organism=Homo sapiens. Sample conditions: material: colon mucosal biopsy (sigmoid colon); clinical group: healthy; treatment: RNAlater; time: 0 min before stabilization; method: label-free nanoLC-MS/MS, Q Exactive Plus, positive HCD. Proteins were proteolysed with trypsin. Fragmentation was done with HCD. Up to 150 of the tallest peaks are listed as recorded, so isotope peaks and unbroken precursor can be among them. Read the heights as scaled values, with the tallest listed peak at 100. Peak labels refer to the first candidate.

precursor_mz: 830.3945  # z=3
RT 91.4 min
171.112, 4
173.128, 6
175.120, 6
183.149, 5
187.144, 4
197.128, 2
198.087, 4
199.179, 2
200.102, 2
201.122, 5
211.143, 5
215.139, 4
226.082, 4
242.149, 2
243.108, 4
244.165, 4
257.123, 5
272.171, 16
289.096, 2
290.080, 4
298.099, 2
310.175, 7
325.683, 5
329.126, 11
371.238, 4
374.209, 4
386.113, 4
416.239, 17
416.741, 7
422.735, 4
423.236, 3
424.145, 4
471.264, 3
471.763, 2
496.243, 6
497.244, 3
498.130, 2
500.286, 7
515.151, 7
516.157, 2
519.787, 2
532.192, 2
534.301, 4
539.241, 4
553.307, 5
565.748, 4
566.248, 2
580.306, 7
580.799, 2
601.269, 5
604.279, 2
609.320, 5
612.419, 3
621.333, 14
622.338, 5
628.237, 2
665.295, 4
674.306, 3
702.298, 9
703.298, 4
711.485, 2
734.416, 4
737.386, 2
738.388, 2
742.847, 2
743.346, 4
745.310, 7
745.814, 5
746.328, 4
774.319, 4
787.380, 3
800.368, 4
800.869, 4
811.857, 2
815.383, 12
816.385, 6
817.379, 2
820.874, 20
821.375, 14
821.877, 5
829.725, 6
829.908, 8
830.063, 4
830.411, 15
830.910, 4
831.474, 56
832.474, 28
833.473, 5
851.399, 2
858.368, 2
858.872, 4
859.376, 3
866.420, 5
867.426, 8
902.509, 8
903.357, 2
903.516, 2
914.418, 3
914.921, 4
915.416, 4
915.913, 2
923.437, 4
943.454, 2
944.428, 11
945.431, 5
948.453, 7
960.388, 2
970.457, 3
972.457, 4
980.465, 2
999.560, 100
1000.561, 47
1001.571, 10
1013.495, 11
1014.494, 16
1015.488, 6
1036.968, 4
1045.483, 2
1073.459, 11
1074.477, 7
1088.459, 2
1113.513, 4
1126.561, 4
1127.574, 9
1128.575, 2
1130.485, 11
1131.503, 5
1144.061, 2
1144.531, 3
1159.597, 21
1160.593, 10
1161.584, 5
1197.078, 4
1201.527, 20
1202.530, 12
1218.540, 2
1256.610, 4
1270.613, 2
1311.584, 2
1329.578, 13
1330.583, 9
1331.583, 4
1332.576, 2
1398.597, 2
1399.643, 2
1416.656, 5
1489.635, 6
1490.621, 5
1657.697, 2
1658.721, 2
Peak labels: 175.120: y1, 272.171: y2, 371.238: y3, 534.301: y4, 621.333: y5, 734.416: y6, 416.239: y7++, 902.509: y8, 999.560: y9, 500.286: y9++, 1159.597: y10, 580.306: y10++, 171.112: b2, 242.149: b3, 539.241: b5, 702.298: b6, 815.383: b7, 944.428: b8, 1073.459: b9, 1130.485: b10, 565.748: b10++, 1201.527: b11, 601.269: b11++, 1329.578: b12, 665.295: b12++, 745.310: b13++, 1657.697: b15, 1270.613: y11-NH3, 1311.584: b12-H2O, 674.306: a6, 830.063: precursor+++, 173.128: internal-LS-CO, 183.149: internal-PL-CO, 197.128: internal-VP, 200.102: internal-AQ, 201.122: internal-LS, 211.143: internal-PL, 257.123: internal-GAQ, 289.096: internal-QC[+57.0215], 329.126: internal-C[+57.0215]PA, 532.192: internal-AC[+57.0215]HY, 416.741: y7++ 13C, 566.248: b10++ 13C, 622.338: y5 13C, 703.298: b6 13C, 745.814: b13++ 13C, 816.385: b7 13C, 903.516: y8 13C, 945.431: b8 13C, 1000.561: y9 13C, 1001.571: y9 13C2, 1160.593: y10 13C, 1202.530: b11 13C, 1330.583: b12 13C, 1331.583: b12 13C2, 1332.576: b12 13C3
Putative IDs:
* GIAC[+57.0215]HYLEEGAQC[+57.0215]PAPLSYVPR at M+1 (very likely)
Modified residues: carbamidomethylation on C4 and carbamidomethylation on C13
Theoretical neutral mass: 2487.1675 Da
Explained intensity: 52%
Bonds covered: 19 of 21
From protein: UDP-glucuronosyltransferase 1A8 (UGT1A8, Q9HAW9)
Observed mass: 2488.162 Da (M+1 peak)
Residues the ladder does not order: G1-I2, C4-H5